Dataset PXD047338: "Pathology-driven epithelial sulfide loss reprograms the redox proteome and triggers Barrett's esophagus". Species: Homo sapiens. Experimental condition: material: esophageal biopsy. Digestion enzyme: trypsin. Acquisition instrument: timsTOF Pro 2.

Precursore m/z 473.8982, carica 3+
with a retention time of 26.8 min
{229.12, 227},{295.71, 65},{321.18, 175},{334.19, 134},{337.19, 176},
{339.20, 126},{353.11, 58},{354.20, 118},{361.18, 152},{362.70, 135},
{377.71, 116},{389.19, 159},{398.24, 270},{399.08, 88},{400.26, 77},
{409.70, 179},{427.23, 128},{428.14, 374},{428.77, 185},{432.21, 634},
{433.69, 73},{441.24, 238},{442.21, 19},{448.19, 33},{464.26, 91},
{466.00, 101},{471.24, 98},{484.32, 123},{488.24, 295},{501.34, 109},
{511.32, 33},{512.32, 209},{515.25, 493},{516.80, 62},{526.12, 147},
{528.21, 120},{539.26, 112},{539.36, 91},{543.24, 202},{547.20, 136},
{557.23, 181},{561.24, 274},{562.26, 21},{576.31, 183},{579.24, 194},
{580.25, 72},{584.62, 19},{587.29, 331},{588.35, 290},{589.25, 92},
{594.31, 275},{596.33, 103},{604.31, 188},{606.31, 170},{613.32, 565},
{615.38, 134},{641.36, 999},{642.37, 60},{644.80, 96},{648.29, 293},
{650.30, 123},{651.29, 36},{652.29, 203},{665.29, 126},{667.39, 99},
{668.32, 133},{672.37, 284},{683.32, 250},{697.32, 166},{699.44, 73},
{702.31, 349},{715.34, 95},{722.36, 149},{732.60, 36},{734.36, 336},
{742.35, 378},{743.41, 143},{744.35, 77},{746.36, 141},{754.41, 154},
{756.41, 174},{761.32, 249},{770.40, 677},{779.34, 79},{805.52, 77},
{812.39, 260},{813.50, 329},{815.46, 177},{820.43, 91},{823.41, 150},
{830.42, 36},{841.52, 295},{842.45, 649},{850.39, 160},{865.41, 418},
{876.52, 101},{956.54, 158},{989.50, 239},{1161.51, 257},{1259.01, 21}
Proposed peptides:
1. IRELEEAM[Oxidation]AGER (confidence 0.90)
Modified residues: oxidation on M8; Formula: C57H98N18O22S; Theoretical neutral mass: 1418.6824 Da; Precursor error: -6.8 ppm; Share of listed intensity explained: 23%; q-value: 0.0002; Protein: Lamin-B2 (LMNB2, Q03252)
Ion assignments:
* 361.18 = y3
* 432.21 = y4
* 650.30 = y6
* 779.34 = y7
* 512.32 = b4
* 641.36 = b5
* 321.18 = b5 2+
* 770.40 = b6
* 515.25 = y5-CH4SO
* 561.24 = y5-H2O
* 715.34 = y7-CH4SO
* 761.32 = y7-H2O
* 644.80 = y11-H2O 2+
* 484.32 = a4